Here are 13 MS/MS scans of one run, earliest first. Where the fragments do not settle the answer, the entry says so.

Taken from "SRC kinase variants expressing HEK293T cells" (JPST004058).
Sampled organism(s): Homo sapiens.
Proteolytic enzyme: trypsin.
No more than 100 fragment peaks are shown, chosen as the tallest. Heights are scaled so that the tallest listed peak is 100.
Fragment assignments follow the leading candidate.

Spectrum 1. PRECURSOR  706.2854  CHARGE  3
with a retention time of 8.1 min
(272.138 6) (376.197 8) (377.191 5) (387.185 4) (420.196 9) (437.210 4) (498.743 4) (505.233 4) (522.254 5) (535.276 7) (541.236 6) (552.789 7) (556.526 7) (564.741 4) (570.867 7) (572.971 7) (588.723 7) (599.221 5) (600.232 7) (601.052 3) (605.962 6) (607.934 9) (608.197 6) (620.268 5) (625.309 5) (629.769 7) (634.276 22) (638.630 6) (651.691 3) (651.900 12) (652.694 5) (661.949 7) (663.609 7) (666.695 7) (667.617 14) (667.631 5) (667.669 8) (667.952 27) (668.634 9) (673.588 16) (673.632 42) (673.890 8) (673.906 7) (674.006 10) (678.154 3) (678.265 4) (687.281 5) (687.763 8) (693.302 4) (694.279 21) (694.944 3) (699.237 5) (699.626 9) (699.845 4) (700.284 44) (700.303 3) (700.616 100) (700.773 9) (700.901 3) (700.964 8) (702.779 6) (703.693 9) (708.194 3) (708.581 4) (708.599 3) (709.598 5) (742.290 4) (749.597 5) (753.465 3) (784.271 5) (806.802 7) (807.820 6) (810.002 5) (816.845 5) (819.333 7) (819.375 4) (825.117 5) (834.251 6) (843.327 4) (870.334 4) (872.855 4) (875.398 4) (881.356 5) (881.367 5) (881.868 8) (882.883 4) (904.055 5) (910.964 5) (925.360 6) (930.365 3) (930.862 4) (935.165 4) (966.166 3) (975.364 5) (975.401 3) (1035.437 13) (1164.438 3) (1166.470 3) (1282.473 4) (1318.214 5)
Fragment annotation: 376.20 [y4], 505.23 [y5 +E], 634.28 [y6 +E], 819.38 [y8 +GQ], 1035.44 [y10 +DT], 930.37 [y17++], 387.19 [b3 +EKE], 599.22 [b10++], 678.27 [b12++ +TG], 742.29 [b13++ +Q], 806.80 [b14++ +E], 816.85 [y16-H3PO4++], 881.37 [y17-H3PO4++], 693.30 [b13-H3PO4++], 673.63 [precursor-H3PO4+++], 700.28 [precursor-H2O+++], 700.62 [precursor-NH3+++], 881.87 [y17-H3PO4++ M+1], 930.86 [y17++ M+1]
Candidate: EKEGS(+79.97)RGEEDTGQEEGGSR [confident, 98%]
Organism: Homo sapiens
Precursor neutral mass: 2115.834 Da
Order not fixed by the main ion series: E1-K2, G4-E9, G16-R19

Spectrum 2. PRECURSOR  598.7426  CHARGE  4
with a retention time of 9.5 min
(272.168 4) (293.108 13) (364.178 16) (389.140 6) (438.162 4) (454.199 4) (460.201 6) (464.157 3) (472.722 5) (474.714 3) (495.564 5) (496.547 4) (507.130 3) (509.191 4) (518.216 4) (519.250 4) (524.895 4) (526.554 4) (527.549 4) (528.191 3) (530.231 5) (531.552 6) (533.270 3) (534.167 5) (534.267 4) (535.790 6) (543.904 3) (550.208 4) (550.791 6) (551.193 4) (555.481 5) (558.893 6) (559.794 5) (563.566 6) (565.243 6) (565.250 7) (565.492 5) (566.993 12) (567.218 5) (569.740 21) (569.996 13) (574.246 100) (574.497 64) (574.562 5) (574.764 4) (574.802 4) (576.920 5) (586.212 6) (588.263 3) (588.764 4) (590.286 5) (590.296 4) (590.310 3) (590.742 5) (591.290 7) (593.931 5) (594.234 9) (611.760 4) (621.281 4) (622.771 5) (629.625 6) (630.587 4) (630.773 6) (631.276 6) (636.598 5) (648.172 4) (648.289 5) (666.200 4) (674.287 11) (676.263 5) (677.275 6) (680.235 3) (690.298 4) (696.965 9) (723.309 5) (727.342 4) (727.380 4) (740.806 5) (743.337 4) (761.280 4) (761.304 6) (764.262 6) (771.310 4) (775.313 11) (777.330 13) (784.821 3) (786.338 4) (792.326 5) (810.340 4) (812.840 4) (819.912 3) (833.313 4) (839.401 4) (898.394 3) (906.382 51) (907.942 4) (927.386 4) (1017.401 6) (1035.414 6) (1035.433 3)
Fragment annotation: 272.17 [y2 +PR], 533.27 [y5 +SSS], 590.29 [y6 +G], 727.34 [y7 +H], 364.18 [y7++], 630.77 [y12++], 674.29 [y13++ +S], 786.34 [y15++ +SH], 507.13 [b4], 764.26 [b7 +ASV], 833.31 [b16++], 777.33 [y15-H2O++], 1035.43 [y21-H2O++], 567.22 [b6-H3PO4], 723.31 [b8-H3PO4], 810.34 [b9-H3PO4], 611.76 [b13-H3PO4++], 574.25 [precursor-H3PO4++++], 594.23 [precursor-H2O++++], 574.50 [precursor-H3PO4++++ M+1], 631.28 [y12++ M+1]
Candidate: S(+79.97)HSDASVGSHSSTESEHGSSSPR [leaning, 80%]; SHS(+79.97)DASVGSHSSTESEHGSSSPR [doubtful, 15%]; SHSDAS(+79.97)VGSHSSTESEHGSSSPR [doubtful, 5%]
Organism: Homo sapiens
Precursor neutral mass: 2390.941 Da

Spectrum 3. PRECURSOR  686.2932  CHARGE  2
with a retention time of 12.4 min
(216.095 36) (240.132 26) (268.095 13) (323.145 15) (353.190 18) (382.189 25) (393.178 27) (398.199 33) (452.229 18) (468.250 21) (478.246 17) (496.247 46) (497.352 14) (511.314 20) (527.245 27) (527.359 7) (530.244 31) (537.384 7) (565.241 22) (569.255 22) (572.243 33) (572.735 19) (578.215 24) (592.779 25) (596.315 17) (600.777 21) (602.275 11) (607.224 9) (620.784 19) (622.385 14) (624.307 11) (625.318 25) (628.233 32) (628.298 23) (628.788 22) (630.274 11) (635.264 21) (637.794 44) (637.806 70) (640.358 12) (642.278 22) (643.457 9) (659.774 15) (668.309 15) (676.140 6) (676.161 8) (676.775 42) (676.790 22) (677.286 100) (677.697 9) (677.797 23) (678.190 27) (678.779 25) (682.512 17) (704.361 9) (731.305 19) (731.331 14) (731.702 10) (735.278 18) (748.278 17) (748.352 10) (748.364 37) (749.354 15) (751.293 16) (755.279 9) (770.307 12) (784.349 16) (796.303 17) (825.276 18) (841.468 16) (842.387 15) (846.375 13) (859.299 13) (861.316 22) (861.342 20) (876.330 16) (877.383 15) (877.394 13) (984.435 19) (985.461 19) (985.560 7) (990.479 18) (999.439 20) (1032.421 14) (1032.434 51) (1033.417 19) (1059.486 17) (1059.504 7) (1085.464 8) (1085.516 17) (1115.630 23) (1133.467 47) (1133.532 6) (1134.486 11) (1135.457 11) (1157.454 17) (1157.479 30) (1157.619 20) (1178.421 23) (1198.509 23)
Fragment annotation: 748.28 [y5], 876.33 [y6 +Q], 1032.42 [y8 +GV], 1133.47 [y9 +T], 496.25 [b5], 624.31 [b6 +Q], 859.30 [y6-NH3], 596.32 [a6], 677.29 [precursor-H2O++]
Candidate: THTGVQPY(+79.97)TC(+57.02)K [fairly confident, 90%]
Organism: Homo sapiens
Precursor neutral mass: 1370.572 Da
Order not fixed by the main ion series: T1-H2, G4-V5, P7-K11

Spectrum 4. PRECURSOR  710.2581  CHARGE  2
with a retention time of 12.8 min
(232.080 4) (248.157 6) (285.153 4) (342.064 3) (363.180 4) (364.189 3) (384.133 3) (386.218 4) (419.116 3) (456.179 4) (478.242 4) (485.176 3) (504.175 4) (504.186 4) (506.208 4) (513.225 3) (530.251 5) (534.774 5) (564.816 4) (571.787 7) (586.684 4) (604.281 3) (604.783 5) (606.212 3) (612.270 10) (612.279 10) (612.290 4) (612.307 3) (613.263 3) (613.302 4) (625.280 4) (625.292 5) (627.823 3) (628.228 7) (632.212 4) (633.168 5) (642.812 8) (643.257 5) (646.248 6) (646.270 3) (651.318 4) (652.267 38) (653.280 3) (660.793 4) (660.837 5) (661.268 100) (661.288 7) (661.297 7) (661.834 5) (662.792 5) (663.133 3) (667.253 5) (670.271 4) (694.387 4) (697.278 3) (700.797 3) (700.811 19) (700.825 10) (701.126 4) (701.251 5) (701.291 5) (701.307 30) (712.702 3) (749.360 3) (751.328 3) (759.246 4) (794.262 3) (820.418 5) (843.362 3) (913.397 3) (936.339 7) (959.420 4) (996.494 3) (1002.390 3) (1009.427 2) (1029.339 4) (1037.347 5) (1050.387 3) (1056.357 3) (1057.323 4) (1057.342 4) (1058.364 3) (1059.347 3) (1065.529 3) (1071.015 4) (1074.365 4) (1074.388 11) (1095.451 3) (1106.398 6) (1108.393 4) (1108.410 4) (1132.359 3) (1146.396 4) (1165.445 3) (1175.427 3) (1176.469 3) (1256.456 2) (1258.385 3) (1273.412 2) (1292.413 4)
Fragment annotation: 248.16 [y2 +TK], 625.28 [y5 +DFD], 936.34 [y8 +SGS(+79.97)], 628.23 [b6], 1057.32 [b9 +S(+79.97)DF], 586.68 [b10++ +D], 1273.41 [b11 +T], 751.33 [y7-H3PO4], 1106.40 [y10-H3PO4], 285.15 [b3-H3PO4], 530.25 [b6-H3PO4], 1074.39 [b10-H3PO4], 1175.43 [b11-H3PO4], 661.27 [precursor-H3PO4++], 701.25 [precursor-H2O++]
Candidate: KSS(+79.97)TSGS(+79.97)DFDTK [tentative, 50%]; KS(+79.97)STSGS(+79.97)DFDTK [doubtful, 20%]; KSST(+79.97)SGS(+79.97)DFDTK [doubtful, 15%]
Organism: Homo sapiens
Precursor neutral mass: 1418.502 Da

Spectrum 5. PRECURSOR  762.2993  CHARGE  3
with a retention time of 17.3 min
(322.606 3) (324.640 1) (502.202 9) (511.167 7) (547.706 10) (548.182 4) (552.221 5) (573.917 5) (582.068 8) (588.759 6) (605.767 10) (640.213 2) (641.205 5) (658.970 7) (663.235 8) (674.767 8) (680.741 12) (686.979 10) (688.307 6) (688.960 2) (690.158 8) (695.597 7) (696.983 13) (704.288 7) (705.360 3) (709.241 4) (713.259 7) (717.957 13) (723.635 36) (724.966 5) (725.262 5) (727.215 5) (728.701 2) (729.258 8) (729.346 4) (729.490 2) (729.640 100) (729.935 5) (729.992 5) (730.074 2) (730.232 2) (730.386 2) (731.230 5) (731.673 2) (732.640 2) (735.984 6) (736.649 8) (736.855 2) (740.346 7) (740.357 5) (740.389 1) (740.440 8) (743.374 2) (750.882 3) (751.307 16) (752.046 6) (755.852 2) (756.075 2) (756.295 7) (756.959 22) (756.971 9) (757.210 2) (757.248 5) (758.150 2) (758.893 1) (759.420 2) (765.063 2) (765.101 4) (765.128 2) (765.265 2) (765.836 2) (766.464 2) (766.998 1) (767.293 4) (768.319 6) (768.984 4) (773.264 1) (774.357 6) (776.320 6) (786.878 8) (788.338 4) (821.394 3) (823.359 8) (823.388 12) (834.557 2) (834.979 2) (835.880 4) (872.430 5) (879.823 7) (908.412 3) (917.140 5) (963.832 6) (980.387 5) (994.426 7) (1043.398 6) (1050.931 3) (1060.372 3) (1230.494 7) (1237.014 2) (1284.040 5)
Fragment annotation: 705.36 [y7], 823.36 [y16++], 640.21 [b5], 963.83 [b18++], 774.36 [y16-H3PO4++], 709.24 [b6-H3PO4], 547.71 [b10-H3PO4++], 680.74 [b12-H2O++], 729.64 [precursor-H3PO4+++], 756.30 [precursor-H2O+++]
Candidate: NSS(+79.97)RDS(+79.97)GRGDSVSDSGSDALR [doubtful, 35%]; NS(+79.97)SRDS(+79.97)GRGDSVSDSGSDALR [doubtful, 35%]; anything else [doubtful, 30%]
Precursor neutral mass: 2283.876 Da

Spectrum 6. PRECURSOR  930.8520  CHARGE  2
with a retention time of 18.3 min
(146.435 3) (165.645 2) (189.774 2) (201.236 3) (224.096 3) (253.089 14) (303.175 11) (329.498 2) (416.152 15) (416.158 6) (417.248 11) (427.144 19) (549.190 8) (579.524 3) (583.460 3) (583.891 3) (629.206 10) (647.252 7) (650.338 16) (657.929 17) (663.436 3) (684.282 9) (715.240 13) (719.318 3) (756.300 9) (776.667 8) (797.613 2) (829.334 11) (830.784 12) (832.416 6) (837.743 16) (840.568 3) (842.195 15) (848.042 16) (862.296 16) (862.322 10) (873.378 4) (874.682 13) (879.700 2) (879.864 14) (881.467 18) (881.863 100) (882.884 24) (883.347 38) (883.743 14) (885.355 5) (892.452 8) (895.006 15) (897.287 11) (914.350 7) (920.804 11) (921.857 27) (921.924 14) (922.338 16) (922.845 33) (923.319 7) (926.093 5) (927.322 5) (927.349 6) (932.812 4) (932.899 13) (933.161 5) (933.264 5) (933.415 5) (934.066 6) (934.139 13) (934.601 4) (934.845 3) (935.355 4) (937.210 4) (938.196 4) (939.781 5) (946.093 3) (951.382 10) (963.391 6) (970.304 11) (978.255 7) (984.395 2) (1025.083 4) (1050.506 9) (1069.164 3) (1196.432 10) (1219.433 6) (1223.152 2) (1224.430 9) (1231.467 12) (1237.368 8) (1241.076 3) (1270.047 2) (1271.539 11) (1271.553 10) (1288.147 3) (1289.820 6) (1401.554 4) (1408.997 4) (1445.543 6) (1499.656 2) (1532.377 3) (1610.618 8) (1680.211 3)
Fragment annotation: 417.25 [y3 +EIR], 832.42 [y7], 1445.54 [y12], 862.32 [y14++ +DY], 416.16 [b3 +HDY], 715.24 [b6-H3PO4], 881.86 [precursor-H3PO4++], 922.34 [precursor-NH3++], 922.85 [precursor-NH3++ M+1]
Candidate: HDYDDS(+79.97)SEEQSAEIR [tentative, 55%]; HDYDDSS(+79.97)EEQSAEIR [doubtful, 30%]; HDY(+79.97)DDSSEEQSAEIR [doubtful, 5%]
Organism: Homo sapiens
Precursor neutral mass: 1859.689 Da

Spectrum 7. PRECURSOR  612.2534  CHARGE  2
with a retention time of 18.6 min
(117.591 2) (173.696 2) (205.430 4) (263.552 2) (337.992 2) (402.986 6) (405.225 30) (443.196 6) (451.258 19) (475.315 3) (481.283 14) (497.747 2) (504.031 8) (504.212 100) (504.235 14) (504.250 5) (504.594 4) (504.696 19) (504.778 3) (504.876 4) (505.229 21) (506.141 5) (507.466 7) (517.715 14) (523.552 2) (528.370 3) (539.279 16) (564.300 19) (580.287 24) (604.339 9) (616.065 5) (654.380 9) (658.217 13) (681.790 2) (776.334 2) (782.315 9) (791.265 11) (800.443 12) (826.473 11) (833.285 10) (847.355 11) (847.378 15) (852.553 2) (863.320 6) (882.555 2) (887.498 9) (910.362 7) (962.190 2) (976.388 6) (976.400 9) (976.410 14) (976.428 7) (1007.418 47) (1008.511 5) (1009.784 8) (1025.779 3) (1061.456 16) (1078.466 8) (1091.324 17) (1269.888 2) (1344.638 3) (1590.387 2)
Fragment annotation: 539.28 [y5], 782.32 [y6 +Y(+79.97)], 910.36 [y7 +Q], 1007.42 [y8 +P], 504.21 [y8++]
Candidate: SEPQY(+79.97)FSSAK [fairly confident, 90%]
Organism: Homo sapiens
Precursor neutral mass: 1222.492 Da
Order not fixed by the main ion series: S1-E2, F6-K10

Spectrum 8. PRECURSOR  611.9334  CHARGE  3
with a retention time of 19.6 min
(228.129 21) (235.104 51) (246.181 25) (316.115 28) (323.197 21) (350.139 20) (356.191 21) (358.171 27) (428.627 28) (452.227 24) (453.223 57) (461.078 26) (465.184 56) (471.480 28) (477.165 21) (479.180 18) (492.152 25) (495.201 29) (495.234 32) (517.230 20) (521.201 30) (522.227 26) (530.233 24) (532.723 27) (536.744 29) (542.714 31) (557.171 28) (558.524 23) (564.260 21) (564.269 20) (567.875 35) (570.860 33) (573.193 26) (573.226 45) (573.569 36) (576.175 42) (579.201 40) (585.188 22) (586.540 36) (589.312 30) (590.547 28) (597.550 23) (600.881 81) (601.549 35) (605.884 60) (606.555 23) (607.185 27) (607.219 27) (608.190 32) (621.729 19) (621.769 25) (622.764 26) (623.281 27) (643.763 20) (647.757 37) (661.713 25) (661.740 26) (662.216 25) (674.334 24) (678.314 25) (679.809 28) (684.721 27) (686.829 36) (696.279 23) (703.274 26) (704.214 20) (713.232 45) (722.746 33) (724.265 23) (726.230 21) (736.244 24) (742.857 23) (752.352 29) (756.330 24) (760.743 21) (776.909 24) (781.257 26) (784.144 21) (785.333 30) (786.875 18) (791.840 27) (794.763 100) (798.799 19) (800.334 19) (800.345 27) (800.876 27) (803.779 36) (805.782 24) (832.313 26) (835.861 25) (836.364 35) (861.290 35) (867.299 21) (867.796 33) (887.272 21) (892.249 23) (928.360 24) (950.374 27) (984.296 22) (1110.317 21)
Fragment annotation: 246.18 [y2 +VK], 928.36 [y7], 621.77 [y10++ +EGK], 678.31 [y11++ +I], 800.35 [y13++ +ED], 835.86 [y14++ +A], 235.10 [b2 +YA], 479.18 [b4 +ED], 686.83 [y12-H3PO4++], 791.84 [y13-NH3++], 786.88 [y14-H3PO4++], 836.36 [y14++ M+1]
Candidate: YAEDIEGKQS(+79.97)EEEVK [fairly confident, 90%]
Organism: Homo sapiens
Precursor neutral mass: 1832.778 Da
Order not fixed by the main ion series: E3-D4, E6-K8, Q9-E13, V14-K15

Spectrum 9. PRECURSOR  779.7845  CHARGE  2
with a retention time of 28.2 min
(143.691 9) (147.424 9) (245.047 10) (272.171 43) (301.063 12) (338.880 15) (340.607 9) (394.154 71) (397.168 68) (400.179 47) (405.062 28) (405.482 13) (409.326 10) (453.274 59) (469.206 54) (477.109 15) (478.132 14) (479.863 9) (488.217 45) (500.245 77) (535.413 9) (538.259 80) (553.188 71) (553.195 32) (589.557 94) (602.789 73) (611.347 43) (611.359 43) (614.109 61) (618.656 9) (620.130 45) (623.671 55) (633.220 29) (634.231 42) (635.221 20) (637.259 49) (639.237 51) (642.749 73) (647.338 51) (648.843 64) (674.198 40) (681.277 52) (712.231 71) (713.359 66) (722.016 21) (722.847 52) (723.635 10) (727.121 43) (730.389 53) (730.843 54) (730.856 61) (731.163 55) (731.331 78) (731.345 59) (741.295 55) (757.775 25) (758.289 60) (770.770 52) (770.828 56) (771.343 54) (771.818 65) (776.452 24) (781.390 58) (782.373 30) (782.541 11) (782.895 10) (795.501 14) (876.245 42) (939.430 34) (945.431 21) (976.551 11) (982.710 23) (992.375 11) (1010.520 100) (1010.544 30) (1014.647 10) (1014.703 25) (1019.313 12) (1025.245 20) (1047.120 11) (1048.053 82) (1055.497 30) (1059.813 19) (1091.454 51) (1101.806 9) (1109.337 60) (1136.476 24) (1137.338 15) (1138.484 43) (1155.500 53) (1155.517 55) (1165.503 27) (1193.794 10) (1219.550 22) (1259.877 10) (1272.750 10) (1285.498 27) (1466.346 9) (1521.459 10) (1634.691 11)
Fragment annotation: 939.43 [y7], 1155.50 [y9 +TD], 620.13 [b4], 1137.34 [b8], 647.34 [y5-NH3], 1138.48 [y9-NH3], 1109.34 [a8], 770.77 [precursor-H2O++]
Candidate: Y(+79.97)C(+57.02)TDC(+57.02)DEIQFK [fairly confident, 90%]
Organism: Homo sapiens
Precursor neutral mass: 1557.554 Da
Order not fixed by the main ion series: Y1-C2, T3-D4, C5-I8, Q9-K11

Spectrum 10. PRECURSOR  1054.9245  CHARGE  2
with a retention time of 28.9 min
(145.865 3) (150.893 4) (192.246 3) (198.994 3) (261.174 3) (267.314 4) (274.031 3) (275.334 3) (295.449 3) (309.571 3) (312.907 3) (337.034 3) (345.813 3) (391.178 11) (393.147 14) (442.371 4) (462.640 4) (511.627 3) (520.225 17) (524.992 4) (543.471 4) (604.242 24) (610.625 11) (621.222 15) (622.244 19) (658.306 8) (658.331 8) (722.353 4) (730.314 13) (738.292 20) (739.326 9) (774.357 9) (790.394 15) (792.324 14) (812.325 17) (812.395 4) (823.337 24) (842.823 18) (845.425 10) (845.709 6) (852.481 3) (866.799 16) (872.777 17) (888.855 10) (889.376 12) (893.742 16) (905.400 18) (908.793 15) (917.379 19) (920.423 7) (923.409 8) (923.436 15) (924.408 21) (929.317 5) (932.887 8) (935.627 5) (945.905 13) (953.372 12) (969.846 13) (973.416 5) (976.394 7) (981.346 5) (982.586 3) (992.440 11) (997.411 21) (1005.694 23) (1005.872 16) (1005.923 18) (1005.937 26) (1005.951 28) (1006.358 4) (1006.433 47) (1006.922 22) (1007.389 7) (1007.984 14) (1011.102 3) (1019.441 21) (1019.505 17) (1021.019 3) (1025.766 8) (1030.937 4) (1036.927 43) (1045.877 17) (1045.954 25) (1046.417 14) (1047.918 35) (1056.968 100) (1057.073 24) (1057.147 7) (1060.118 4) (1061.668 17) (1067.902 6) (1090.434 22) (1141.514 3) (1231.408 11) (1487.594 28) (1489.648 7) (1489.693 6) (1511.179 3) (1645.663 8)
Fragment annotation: 391.18 [y3 +EDK], 520.23 [y4 +E], 738.29 [y6 +SM], 1019.44 [y9 +PPS], 1487.59 [y13], 1645.66 [y15 +SA], 823.34 [y15++], 997.41 [y18++ +YNA], 393.15 [b3 +DYN], 622.24 [b6 +ASA], 923.41 [b9 +STI], 774.36 [y15-H3PO4++], 604.24 [b6-H2O], 792.32 [b8-H2O], 905.40 [b9-H2O], 992.44 [b10-H3PO4], 1005.94 [precursor-H3PO4++], 1046.42 [precursor-NH3++], 1006.43 [precursor-H3PO4++ M+1]
Candidate: DYNASASTIS(+79.97)PPSSMEEDK [confident, 98%]
Organism: Homo sapiens
Precursor neutral mass: 2107.834 Da
Order not fixed by the main ion series: Y2-N3, S5-A6, S7-I9, P11-S13, S14-M15, E17-K19

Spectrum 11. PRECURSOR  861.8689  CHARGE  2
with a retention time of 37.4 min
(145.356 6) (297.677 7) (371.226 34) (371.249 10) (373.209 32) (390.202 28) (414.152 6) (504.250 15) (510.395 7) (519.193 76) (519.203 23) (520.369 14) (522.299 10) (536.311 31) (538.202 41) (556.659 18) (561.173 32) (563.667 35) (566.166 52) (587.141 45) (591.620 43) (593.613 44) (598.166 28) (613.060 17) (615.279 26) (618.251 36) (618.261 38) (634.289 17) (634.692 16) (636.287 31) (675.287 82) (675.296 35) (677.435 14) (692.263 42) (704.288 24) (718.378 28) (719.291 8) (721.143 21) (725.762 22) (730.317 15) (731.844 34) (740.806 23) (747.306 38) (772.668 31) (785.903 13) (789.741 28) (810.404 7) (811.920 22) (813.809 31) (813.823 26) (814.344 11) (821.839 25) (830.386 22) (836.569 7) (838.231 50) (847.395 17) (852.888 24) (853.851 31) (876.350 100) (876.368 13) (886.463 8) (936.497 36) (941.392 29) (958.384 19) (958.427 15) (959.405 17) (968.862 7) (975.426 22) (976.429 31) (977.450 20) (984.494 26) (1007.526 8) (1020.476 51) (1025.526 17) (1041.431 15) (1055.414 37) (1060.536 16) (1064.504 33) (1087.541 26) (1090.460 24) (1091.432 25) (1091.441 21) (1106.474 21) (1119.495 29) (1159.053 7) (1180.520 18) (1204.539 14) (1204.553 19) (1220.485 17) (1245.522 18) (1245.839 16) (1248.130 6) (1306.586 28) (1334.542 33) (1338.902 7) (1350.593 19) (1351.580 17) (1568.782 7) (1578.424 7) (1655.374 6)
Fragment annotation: 519.19 [y3 +TY(+79.97)R], 618.26 [y4 +V], 747.31 [y5 +E], 876.35 [y6 +E], 975.43 [y7 +V], 1090.46 [y8 +D], 740.81 [y11++ +FNE], 390.20 [b3 +ELF], 504.25 [b4 +N], 847.40 [b7 +EDV], 976.43 [b8 +E], 1204.54 [b10 +EV], 958.38 [y7-NH3], 615.28 [b5-H2O], 730.32 [b6-H2O], 958.43 [b8-H2O], 959.41 [b8-NH3]
Candidate: ELFNEDVEEVTY(+79.97)R [confident, 99%]
Organism: Homo sapiens
Precursor neutral mass: 1721.723 Da
Order not fixed by the main ion series: E1-L2, T11-R13

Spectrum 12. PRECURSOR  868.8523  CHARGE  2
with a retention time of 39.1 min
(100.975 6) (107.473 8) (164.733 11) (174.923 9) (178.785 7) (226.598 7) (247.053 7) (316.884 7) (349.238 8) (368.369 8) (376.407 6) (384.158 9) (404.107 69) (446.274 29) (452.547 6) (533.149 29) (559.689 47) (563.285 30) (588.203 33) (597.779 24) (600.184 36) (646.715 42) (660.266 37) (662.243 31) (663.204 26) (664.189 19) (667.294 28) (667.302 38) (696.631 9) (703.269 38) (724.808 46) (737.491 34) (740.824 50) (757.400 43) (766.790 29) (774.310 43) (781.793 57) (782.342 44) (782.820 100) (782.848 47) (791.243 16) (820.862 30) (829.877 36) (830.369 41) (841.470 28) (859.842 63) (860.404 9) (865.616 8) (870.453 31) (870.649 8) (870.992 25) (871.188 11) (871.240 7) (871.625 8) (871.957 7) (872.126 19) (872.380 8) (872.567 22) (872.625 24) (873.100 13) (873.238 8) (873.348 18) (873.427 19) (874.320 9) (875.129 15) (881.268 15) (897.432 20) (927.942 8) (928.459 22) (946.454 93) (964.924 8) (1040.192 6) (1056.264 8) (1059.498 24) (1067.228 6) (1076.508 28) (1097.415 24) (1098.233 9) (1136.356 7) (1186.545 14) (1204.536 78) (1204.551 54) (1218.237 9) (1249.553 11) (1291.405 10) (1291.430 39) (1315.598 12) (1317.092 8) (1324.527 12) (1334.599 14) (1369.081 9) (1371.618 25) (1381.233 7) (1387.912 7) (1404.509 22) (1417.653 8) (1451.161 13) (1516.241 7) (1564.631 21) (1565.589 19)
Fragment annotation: 446.27 [y3 +LWK], 946.45 [y6 +TY(+79.97)R], 1204.54 [y8 +EE], 667.29 [y9++ +E], 724.81 [y10++ +D], 404.11 [b3 +(+42.01)-MDD], 533.15 [b4 +E], 791.24 [b6 +EE], 1291.43 [b9 +TY(+79.97)R], 1404.51 [b10 +L], 928.46 [y6-H2O], 1186.55 [y8-H2O], 1315.60 [y9-H2O], 859.84 [precursor-H2O++]
Candidate: (+42.01)-MDDEEETY(+79.97)RLWK [confident, 98%]
Organism: Homo sapiens
Precursor neutral mass: 1735.690 Da
Order not fixed by the main ion series: M1-D2, T7-R9, W11-K12

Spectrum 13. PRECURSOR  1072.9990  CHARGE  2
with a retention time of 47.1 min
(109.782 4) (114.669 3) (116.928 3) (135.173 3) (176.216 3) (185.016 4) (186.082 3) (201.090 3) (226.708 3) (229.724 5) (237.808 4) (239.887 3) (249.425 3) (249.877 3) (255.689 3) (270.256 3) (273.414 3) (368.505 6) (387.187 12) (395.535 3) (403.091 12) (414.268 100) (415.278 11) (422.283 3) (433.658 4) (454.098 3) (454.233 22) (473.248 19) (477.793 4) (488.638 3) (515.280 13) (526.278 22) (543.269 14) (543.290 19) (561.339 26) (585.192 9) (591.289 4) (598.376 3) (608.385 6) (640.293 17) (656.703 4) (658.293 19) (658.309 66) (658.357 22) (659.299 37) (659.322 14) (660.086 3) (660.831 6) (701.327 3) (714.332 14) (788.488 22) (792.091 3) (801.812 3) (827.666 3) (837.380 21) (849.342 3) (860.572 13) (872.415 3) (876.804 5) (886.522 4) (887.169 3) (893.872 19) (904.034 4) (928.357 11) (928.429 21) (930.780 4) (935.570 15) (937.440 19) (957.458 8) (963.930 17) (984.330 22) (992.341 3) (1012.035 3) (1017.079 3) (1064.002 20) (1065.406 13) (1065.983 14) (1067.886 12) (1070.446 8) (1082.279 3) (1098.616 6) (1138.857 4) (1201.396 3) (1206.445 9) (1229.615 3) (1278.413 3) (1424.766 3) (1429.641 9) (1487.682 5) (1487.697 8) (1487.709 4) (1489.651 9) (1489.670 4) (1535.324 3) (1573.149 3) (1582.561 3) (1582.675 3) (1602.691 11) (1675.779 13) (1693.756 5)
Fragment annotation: 414.27 [y4], 561.34 [y5 +F], 1487.68 [y12], 1602.69 [y13 +D], 837.38 [y14++ +A], 937.44 [y16++ +SL], 543.27 [b6], 658.31 [b7 +D], 928.43 [y16-H2O++], 454.23 [b5-H2O], 640.29 [b7-H2O], 515.28 [a6], 1064.00 [precursor-H2O++], 387.19 [int SLAD]
Candidate: AAESLADPTEY(+79.97)ENLFPGLK [fairly confident, 85%]; anything else [doubtful, 15%]
Organism: Homo sapiens
Precursor neutral mass: 2143.983 Da
Order not fixed by the main ion series: A1-E3, S4-L5, P8-L14, P16-K19